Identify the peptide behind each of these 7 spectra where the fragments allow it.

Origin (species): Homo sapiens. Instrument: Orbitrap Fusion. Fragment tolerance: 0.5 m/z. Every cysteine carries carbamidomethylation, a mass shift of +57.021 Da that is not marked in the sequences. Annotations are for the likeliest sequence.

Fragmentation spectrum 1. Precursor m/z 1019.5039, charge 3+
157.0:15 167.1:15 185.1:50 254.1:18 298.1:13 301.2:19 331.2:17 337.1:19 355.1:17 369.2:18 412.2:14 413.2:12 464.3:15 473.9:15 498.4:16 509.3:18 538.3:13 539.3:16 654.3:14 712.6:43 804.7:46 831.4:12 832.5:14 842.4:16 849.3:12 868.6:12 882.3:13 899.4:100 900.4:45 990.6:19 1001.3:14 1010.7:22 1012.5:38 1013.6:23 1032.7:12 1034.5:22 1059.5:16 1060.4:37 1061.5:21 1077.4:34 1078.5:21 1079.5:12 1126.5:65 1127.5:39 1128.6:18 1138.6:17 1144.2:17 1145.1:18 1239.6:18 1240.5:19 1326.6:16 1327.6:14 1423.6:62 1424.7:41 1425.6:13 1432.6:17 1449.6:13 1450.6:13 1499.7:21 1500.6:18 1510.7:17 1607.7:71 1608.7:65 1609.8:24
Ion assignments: y(8) (899.4) | y(15) (1607.7) | y(15) isotope (1608.7) | y(10) (1126.5) | y(13) (1423.6) | y(1) (185.1) | y(15)++ (804.7) | y(8) isotope (900.4) | y(13)++ (712.6) | y(13) isotope (1424.7) | y(10) isotope (1127.5) | y(9) (1012.5) | b(10)-NH3 (1060.4) | b(10) (1077.4) | y(9) isotope (1013.6) | b(10)-NH3 isotope (1061.5) | b(10) isotope (1078.5) | y(24)++ (1240.5) | y(19)++ (990.6) | y(11) (1239.6) | y(3) (369.2) | b(14)-NH3 (1432.6) | y(14) (1510.7) | y(7) (842.4) | y(4) (498.4) | y(12) (1326.6) | b(10)++ (539.3) | b(10)-H2O (1059.5) | b(9)++ (473.9) | y(1)-H2O (167.1) | y(12) isotope (1327.6) | y(2) (298.1) | b(14) isotope (1450.6) | b(14) (1449.6) | y(8)-NH3 (882.3) | b(8) (849.3) | b(8)-H2O (831.4)
Proposed peptides: {"QEK[Label:13C(6)15N(2)]PSSPSPMPSSTPSPSLNLGNTEEAIR[Label:13C(6)15N(4)]": 0.99}
Elemental formula: C115[13C]12H208N30[15N]6O48S; Backbone bonds with an ion: 17 of 28; From protein: Caveolae-associated protein 2 (CAVIN2, O95810); Species: Homo sapiens

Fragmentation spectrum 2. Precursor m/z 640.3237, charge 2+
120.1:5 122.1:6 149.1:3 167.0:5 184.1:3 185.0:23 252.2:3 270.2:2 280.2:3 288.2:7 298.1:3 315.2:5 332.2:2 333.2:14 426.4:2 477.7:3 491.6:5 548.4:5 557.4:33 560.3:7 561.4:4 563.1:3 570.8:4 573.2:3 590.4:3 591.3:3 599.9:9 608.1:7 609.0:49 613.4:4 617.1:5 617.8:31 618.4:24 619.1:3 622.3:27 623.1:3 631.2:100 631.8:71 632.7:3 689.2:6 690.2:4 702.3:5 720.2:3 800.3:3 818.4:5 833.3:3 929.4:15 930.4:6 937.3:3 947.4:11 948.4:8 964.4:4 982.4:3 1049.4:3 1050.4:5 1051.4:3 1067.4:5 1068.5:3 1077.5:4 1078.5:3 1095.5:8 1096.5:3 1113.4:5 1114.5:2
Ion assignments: parent-H2O++ (631.2) | y(8)++ (557.4) | y(1) (185.0) | y(7)-H2O (929.4) | b(2) (333.2) | y(7) (947.4) | y(7) isotope (948.4) | y(4) (560.3) | y(5) (689.2) | b(5)-H2O (702.3) | y(6) (818.4) | y(8) (1113.4) | b(2)-H2O (315.2) | a(8) (1067.4) | b(7)-H2O (964.4) | b(8)-H2O (1077.5) | b(4) (591.3) | b(6)-H2O (833.3) | y(6)-H2O (800.3) | y(2)-H2O (280.2) | b(7) (982.4) | b(5) (720.2) | y(2) (298.1) | y(8) isotope (1114.5)
Proposed peptides: {"R[Label:13C(6)15N(4)]R[Label:13C(6)15N(4)]EEEMMIR[Label:13C(6)15N(4)]": 0.99}
Elemental formula: C31[13C]18H88N6[15N]12O16S2; Backbone bonds with an ion: 7 of 8; From protein: Splicing factor, proline- and glutamine-rich (SFPQ, P23246); Species: Homo sapiens

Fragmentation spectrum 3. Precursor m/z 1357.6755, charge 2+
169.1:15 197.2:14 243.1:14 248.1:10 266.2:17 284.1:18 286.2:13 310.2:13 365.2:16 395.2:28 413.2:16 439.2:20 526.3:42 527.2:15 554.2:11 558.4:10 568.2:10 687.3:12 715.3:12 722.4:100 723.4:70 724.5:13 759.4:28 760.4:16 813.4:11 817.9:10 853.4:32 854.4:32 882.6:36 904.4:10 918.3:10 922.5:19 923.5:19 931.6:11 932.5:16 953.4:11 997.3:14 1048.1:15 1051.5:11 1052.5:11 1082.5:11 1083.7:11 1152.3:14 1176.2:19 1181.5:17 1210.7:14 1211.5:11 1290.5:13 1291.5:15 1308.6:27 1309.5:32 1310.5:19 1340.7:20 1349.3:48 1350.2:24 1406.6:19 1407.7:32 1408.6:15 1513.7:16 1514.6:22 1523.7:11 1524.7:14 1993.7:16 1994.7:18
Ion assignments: y(6) (722.4) | y(4) (526.3) | y(11) (1309.5) | y(7) (853.4) | y(3)-H2O (395.2) | b(6) (759.4) | b(10) (1308.6) | b(7) (922.5) | y(12) (1406.6) | y(11) isotope (1310.5) | y(2) (284.1) | b(2) (266.2) | b(3) (365.2) | b(6) isotope (760.4) | y(3) (413.2) | b(10)-NH3 (1291.5) | y(4) isotope (527.2) | y(10) (1210.7) | b(10)-H2O (1290.5) | b(15)++ (931.6) | y(18)++ (1082.5) | b(8) (1051.5) | b(2)-H2O (248.1) | b(7)-H2O (904.4)
Proposed peptides: {"EK[Label:13C(6)15N(2)]VWAHYEEQPVEEVMPVLEEK[Label:13C(6)15N(2)]": 0.99}
Elemental formula: C110[13C]12H184N24[15N]4O39S; Backbone bonds with an ion: 14 of 21; From protein: Staphylococcal nuclease domain-containing protein 1 (SND1, Q7KZF4); Species: Homo sapiens

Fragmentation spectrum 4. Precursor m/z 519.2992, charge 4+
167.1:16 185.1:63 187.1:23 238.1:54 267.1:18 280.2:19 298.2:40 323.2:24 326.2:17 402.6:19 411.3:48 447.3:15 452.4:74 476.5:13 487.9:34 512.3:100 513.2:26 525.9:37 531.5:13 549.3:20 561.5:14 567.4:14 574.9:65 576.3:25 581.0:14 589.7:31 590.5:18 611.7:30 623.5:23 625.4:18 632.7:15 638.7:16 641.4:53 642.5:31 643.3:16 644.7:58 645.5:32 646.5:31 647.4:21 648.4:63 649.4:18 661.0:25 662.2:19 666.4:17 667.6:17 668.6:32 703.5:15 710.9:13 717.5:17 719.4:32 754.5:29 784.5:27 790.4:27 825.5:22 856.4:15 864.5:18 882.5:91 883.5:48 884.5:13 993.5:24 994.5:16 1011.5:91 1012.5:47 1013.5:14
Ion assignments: y(4) (512.3) | y(9) (1011.5) | y(8) (882.5) | y(10)++ (574.9) | y(1) (185.1) | y(17)+++ (644.7) | y(5) (641.4) | y(3) (411.3) | y(8) isotope (883.5) | y(9) isotope (1012.5) | y(2) (298.2) | y(18)+++ (668.6) | y(6) (754.5) | b(8) (790.4) | y(4) isotope (513.2) | b(13)++ (661.0) | y(7) (825.5) | y(2)-H2O (280.2) | y(8)-H2O (864.5) | b(12)++ (625.4) | b(14)++ (717.5) | y(1)-H2O (167.1) | b(5)-H2O (447.3)
Proposed peptides: {"AAVGR[Label:13C(6)15N(4)]PLDK[Label:13C(6)15N(2)]HEGALETLLR[Label:13C(6)15N(4)]": 0.99}
Elemental formula: C71[13C]18H152N18[15N]10O27; Backbone bonds with an ion: 13 of 18; From protein: Programmed cell death 6-interacting protein (PDCD6IP, Q8WUM4); Species: Homo sapiens

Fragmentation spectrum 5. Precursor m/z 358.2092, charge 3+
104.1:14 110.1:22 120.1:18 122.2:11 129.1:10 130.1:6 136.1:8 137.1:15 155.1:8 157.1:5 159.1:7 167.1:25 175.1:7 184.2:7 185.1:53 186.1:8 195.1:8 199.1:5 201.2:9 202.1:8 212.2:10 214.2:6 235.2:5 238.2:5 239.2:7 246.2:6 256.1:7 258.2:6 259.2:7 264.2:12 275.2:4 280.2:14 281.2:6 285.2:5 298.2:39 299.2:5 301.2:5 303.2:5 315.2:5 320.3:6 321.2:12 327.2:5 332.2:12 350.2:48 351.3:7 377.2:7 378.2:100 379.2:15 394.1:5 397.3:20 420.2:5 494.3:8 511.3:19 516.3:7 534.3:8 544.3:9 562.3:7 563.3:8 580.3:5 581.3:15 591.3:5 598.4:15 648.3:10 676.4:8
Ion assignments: b(4) (378.2) | y(1) (185.1) | a(4) (350.2) | y(2) (298.2) | y(1)-H2O (167.1) | y(3) (397.3) | y(4) (511.3) | y(5)-NH3 (581.3) | b(4) isotope (379.2) | y(5) (598.4) | y(2)-H2O (280.2) | b(2) (264.2) | b(3) (321.2) | b(6)-H2O (544.3) | y(4)-NH3 (494.3) | b(7) (676.4) | b(6) (562.3) | b(2)-H2O (246.2) | b(3)-H2O (303.2) | b(5)++ (238.2)
Proposed peptides: {"R[Label:13C(6)15N(4)]PGGPSNVLR[Label:13C(6)15N(4)]": 0.99}
Elemental formula: C32[13C]12H77N9[15N]8O13; Backbone bonds with an ion: 8 of 9; From protein: Vacuolar protein sorting-associated protein 53 homolog (VPS53, Q5VIR6); Species: Homo sapiens

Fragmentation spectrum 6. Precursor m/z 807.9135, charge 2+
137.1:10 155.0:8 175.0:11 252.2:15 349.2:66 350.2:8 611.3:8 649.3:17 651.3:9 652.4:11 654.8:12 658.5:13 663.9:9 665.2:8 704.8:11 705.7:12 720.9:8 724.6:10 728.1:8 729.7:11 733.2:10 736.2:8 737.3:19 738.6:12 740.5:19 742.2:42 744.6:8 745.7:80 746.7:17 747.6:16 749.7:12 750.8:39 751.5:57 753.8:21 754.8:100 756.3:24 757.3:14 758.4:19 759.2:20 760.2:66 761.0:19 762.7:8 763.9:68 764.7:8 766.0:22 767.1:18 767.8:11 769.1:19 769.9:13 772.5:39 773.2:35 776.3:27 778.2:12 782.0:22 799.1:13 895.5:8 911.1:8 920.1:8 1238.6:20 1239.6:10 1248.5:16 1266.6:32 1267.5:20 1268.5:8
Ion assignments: no ion series assigned
Proposed peptides: not identified

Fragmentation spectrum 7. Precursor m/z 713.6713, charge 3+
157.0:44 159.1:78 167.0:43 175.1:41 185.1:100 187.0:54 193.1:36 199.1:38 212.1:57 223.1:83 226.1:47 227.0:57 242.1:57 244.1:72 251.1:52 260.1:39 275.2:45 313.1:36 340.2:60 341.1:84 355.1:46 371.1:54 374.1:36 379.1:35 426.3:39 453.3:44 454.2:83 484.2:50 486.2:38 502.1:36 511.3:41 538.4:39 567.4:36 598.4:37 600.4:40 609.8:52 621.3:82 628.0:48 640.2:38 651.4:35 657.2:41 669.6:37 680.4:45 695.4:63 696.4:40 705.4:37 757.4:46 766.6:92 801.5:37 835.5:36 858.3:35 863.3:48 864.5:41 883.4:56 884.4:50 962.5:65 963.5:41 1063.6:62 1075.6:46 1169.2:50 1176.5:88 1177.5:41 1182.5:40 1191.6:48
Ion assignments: y(1) (185.1) | y(14)++ (766.6) | y(5) (621.3) | a(2) (159.1) | b(3) (244.1) | y(8) (962.5) | y(9) (1063.6) | y(2) (242.1) | y(3) (371.1) | b(2) (187.0) | y(4) (484.2) | y(11) (1191.6) | y(7) (863.3) | y(1)-H2O (167.0) | y(8) isotope (963.5)
Proposed peptides: {"GEGYSNPNEGATVEIHLEGR[Label:13C(6)15N(4)]": 0.99}
Elemental formula: C83[13C]6H137N23[15N]4O34; Backbone bonds with an ion: 12 of 19; From protein: Peptidyl-prolyl cis-trans isomerase FKBP5 (FKBP5, Q13451); Species: Homo sapiens